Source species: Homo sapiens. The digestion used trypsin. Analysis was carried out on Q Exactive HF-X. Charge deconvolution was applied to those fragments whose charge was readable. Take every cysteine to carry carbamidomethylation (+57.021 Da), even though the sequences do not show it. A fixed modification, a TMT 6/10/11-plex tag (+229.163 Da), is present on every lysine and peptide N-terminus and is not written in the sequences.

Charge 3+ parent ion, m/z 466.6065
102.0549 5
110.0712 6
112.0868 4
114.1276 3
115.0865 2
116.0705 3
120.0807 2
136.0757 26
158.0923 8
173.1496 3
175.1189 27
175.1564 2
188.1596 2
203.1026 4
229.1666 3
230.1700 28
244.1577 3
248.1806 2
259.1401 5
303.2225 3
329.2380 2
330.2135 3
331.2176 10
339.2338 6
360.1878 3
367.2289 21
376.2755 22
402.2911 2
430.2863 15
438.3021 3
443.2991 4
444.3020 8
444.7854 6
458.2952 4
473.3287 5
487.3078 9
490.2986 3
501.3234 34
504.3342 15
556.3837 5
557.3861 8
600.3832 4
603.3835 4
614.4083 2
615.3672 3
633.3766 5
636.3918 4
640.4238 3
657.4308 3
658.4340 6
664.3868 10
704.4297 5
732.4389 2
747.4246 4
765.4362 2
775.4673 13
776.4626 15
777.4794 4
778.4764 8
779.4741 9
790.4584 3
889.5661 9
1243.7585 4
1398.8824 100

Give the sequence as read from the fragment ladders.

The precursor ion at m/z 466.6065 carries charge 3+, so its neutral mass is 1396.798 Da.

y ladder, read from the C-terminal end, beginning with water plus a proton (19.018):
y1 376.2755: +357.2577 = K(+229.16)
y2 504.3342: +128.0587 = Q
y3 633.3766: +129.0424 = E
Subtract the last y ion from the whole peptide (MH+): 764.43 = a gap, left open

b ladder as read from the N-terminus, with a proton (1.007) as the base:
b1 331.2176: +330.2103 = T with the terminal +229.16
b2 430.2863: +99.0687 = V
b3 501.3234: +71.0371 = A
b4 664.3868: +163.0634 = Y
b5 765.4362: +101.0494 = T
From the last b ion to the whole peptide (MH+ - H2O): 614.36 = a gap, left open

The peptide in the match is TVAYTEQK, at 1396.797 Da by calculation.

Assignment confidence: very high
What each peak is:
501.3234: b3
230.1700: cleaved tag
136.0757: immonium Y
376.2755: y1
504.3342: y2
430.2863: b2
331.2176: b1
664.3868: b4
487.3078: y2-NH3
102.0549: immonium E
633.3766: y3
473.3287: a3
747.4246: b5-H2O
636.3918: a4
615.3672: y3-H2O
303.2225: a1
244.1577: y2-NH3++
402.2911: a2
765.4362: b5